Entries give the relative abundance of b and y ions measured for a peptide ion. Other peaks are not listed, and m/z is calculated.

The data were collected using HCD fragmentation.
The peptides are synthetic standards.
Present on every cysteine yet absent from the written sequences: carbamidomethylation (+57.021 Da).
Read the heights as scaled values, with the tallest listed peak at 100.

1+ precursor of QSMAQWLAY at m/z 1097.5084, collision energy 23
216.098 1 b_2
253.118 1 y_2
347.138 3 b_3
366.202 1 y_3
418.175 14 b_4
546.234 37 b_5
552.282 12 y_4
680.340 15 y_5
732.313 57 b_6
751.377 6 y_6
845.397 100 b_7
882.418 5 y_7
916.435 95 b_8
969.450 1 y_8

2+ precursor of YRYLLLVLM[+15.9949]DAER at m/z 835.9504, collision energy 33
175.119 64 y_1
320.172 23 b_2
375.199 100 y_3
483.235 3 b_3
490.226 4 y_4
596.319 3 b_4
709.403 12 b_5
750.345 9 y_6
822.487 16 b_6
849.413 11 y_7
921.556 29 b_7
962.498 9 y_8
1034.640 14 b_8
1075.582 5 y_9
1188.666 3 y_10
1296.702 16 b_10
1351.729 10 y_11
1496.782 5 b_12

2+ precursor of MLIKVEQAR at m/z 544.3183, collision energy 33
175.119 18 y_1
245.132 60 b_2
246.156 2 y_2
358.216 5 b_3
365.714 30 y_6++
374.215 11 y_3
422.256 26 y_7++
478.798 13 y_8++
486.311 1 b_4
503.257 36 y_4
585.379 5 b_5
602.326 95 y_5
714.422 2 b_6
730.421 100 y_6
843.505 59 y_7
913.518 2 b_8
956.589 9 y_8